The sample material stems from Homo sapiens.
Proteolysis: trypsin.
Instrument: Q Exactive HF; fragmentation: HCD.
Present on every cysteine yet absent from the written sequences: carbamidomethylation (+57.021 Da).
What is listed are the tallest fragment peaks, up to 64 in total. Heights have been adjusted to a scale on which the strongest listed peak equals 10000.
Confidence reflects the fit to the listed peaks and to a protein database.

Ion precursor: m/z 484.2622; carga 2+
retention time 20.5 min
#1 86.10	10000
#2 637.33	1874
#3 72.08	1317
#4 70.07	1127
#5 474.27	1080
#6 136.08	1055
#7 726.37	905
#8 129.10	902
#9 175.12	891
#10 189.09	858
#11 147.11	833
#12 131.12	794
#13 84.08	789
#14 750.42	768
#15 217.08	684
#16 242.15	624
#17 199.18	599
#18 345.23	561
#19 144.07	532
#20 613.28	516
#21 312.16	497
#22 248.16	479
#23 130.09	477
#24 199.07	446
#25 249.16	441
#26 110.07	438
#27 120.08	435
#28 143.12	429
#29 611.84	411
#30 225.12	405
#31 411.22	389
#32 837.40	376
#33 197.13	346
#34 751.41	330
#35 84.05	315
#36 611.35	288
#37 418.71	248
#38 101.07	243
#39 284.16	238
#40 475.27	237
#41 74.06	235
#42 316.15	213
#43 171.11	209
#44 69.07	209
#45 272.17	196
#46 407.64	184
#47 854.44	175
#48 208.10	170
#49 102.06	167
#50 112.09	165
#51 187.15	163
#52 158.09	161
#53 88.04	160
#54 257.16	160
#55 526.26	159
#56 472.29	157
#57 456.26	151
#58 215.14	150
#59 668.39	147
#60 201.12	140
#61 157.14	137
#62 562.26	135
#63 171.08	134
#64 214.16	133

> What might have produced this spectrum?
IQLSDYTK
Confidence in the match: high

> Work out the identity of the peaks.
74.06 -> Imm-T | 84.05 -> Imm-Q-17 | 84.08 -> Imm-K-17 | 86.10 -> Imm-L/I | 88.04 -> Imm-D | 101.07 -> Imm-Q | 129.10 -> y1-18 | 130.09 -> y1-17 | 136.08 -> Imm-Y | 147.11 -> y1 | 201.12 -> internal-LS | 214.16 -> a2 | 225.12 -> b2-17 | 242.15 -> b2 | 248.16 -> y2 | 411.22 -> y3 | 418.71 -> y7-18(2+) | 526.26 -> y4 | 613.28 -> y5 | 726.37 -> y6 | 837.40 -> y7-17 | 854.44 -> y7

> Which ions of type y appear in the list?
y1, y2, y3, y4, y5, y6 and y7.

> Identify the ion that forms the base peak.
m/z 86.10 = Imm-L/I; the immonium ion of leucine or isoleucine.

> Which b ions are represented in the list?
b2.